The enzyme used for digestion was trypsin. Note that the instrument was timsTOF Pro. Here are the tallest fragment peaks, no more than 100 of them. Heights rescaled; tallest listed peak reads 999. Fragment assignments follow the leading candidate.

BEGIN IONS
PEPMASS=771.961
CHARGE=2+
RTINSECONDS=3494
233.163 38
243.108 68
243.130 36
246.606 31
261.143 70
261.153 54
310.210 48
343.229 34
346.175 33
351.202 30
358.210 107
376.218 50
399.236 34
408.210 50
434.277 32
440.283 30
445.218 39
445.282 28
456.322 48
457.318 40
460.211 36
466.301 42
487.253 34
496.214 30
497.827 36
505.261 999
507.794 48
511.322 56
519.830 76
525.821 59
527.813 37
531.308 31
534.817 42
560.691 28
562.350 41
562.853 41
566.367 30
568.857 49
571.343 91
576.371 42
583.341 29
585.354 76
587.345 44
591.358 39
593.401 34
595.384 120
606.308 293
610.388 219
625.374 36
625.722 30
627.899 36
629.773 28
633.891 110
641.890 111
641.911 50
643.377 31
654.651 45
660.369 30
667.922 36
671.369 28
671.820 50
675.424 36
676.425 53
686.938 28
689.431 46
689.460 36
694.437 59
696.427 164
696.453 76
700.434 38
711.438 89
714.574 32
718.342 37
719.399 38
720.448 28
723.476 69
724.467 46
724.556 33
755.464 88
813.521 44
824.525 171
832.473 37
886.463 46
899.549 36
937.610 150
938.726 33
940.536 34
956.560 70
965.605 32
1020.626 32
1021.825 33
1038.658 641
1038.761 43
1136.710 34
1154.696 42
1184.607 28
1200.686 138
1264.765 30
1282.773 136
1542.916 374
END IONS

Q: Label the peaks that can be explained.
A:
  243.130 y2-H2O+
  261.143 y2+
  343.229 b3+
  346.175 TPF internal
  358.210 PFL internal
  408.210 y3+
  440.283 b4+
  487.253 y4-H2O+
  505.261 y4+
  511.322 b10-NH3++
  519.830 b10++
  595.384 PGITIL internal
  606.308 y5+
  610.388 b6+
  641.890 b12++
  689.431 b13-H2O++
  711.438 b7+
  719.399 y6+
  824.525 b8+
  832.473 y7+
  937.610 b9+
  1020.626 b10-H2O+
  1038.658 b10+
  1200.686 y11+
  1264.765 b12-H2O+
  1282.773 b12+
  1542.916 parent+

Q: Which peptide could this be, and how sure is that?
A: TLKPGITILTPFLE [99%]

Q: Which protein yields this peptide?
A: Protein QmcA (CCNA_03485, A0A0H3CDE5), residues 41 to 54.

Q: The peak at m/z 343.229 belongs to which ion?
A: m/z 343.229 = b3+; the first 3 residues (TLK), charge 1+.